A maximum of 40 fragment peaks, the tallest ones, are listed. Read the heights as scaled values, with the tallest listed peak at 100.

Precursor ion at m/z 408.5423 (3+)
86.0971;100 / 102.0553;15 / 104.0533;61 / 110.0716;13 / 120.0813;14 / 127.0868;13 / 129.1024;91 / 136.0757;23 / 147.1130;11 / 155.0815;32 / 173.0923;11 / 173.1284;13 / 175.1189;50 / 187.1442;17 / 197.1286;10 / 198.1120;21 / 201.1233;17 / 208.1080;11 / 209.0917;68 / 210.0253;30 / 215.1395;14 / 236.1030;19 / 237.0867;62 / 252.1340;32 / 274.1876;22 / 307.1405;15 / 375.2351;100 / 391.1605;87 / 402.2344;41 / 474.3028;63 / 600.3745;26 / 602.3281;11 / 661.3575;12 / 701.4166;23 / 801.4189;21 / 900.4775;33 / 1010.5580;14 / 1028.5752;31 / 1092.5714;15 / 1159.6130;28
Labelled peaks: 102.0553 [Imm-E], 104.0533 [Imm-M], 175.1189 [y1], 274.1876 [y2], 375.2351 [y3], 474.3028 [y4], 900.4775 [y8-64], 1028.5752 [y9-64], 1092.5714 [y9]
Best match: MKVDEM[Oxidation]VTVR - 0.80 or M[Oxidation]KVDEMVTVR - 0.20
Neutral mass: 1222.605 Da

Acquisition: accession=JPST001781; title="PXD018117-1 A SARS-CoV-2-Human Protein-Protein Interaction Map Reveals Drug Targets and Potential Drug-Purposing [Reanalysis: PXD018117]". Proteins were proteolysed with trypsin. Spectra were acquired on Q Exactive Plus.